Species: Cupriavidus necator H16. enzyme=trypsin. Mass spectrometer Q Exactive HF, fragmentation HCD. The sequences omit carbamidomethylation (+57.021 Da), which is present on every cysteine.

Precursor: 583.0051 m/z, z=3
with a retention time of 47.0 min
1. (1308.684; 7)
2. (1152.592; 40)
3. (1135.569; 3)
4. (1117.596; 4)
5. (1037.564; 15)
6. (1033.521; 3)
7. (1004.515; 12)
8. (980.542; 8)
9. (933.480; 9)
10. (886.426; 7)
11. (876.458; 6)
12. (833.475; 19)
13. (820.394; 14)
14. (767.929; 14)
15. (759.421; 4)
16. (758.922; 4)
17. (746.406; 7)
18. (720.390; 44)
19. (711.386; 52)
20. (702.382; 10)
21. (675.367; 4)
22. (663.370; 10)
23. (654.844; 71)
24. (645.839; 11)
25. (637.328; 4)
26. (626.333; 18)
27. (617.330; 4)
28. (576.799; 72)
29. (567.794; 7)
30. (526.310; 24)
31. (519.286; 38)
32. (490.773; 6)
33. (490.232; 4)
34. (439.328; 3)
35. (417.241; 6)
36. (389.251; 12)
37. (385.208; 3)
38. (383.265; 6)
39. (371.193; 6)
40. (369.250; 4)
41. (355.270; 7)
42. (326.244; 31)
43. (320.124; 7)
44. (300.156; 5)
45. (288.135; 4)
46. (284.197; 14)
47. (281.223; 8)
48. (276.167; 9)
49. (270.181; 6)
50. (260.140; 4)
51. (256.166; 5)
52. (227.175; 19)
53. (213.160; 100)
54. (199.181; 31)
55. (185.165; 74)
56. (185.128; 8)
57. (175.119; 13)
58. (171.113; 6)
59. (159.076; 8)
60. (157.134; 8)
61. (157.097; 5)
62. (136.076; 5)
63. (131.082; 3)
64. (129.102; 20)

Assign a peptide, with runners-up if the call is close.
VLILGVN[+0.9840]GFIGHHLTR
Chance of being right: 99%

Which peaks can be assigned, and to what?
{"175.119": "y1", "276.167": "y2", "389.251": "y3", "526.310": "y4", "663.370": "y5", "720.390": "y6", "833.475": "y7", "417.241": "y7(2+)", "980.542": "y8", "490.773": "y8(2+)", "1037.564": "y9", "519.286": "y9(2+)", "1152.592": "y10", "576.799": "y10(2+)", "626.333": "y11(2+)", "1308.684": "y12", "654.844": "y12(2+)", "711.386": "y13(2+)", "767.929": "y14(2+)", "213.160": "b2", "326.244": "b3", "439.328": "b4", "702.382": "y6-H2O", "1135.569": "y10-NH3", "567.794": "y10-H2O(2+)", "617.330": "y11-H2O(2+)", "645.839": "y12-H2O(2+)", "758.922": "y14-H2O(2+)", "759.421": "y14-NH3(2+)", "185.165": "a2", "129.102": "internal GV-CO", "157.097": "internal GV", "171.113": "internal LG", "199.181": "internal LI-CO", "227.175": "internal LI", "270.181": "internal LGV", "284.197": "internal ILG", "320.124": "internal N[+0.9840]GF", "383.265": "internal ILGV", "385.208": "internal LGVN[+0.9840]"}

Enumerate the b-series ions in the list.
b2, b3 and b4.